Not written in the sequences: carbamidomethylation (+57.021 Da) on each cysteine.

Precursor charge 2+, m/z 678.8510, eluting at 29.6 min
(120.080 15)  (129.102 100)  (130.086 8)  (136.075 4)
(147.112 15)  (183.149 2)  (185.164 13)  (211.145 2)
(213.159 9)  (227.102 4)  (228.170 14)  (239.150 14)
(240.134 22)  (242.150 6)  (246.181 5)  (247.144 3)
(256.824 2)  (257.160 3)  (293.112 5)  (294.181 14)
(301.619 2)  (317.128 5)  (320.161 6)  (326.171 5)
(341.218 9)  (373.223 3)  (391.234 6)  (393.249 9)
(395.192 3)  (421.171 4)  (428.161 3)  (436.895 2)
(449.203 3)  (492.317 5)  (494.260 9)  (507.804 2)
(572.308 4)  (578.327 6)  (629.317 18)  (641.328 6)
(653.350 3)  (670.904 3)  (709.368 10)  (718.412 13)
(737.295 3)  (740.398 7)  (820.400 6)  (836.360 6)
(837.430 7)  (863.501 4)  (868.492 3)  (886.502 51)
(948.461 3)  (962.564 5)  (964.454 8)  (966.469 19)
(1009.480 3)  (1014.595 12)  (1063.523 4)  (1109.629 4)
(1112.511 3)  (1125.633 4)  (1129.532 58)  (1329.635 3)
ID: VKYEQMGQVFK
P(correct): 0.99
Explained intensity: 56%
Bonds covered: 9 of 10
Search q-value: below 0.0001
Measured neutral mass: 1355.687 Da
Fragment matches:
| m/z | ion |
|---|---|
| 120.08 | imm. F |
| 129.10 | y1-H2O |
| 130.09 | y1-NH3 |
| 136.08 | imm. Y |
| 147.11 | y1 |
| 211.15 | b2-NH3 |
| 228.17 | b2 |
| 294.18 | y2 |
| 317.13 | int(QMG) |
| 373.22 | b3-H2O |
| 391.23 | b3 |
| 393.25 | y3 |
| 421.17 | int(YEQ) |
| 578.33 | y5 |
| 629.32 | y10²⁺ |
| 709.37 | y6 |
| 820.40 | y7-NH3 |
| 837.43 | y7 |
| 948.46 | y8-H2O |
| 964.45 | b8 |
| 966.47 | y8 |
| 1063.52 | b9 |
| 1112.51 | y9-NH3 |
| 1129.53 | y9 |
Probable second peptide in the scan: VLQKPAPEVFVK/2 at m/z 677.91, with b2 213.16, y2 246.18, b3 341.22, y4 492.32, y6 718.41, b8 863.50, y8 886.50, b9 962.56, y9 1014.60, b10 1109.63

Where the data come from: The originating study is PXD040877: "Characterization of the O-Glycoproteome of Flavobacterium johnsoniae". The sample analysed here came from Flavobacterium johnsoniae UW101. Recorded for this sample: strain: UW101; extract: SDS-PAGE gel bands, trypsin digest. Digestion protease: trypsin. Recorded on Orbitrap Fusion Lumos.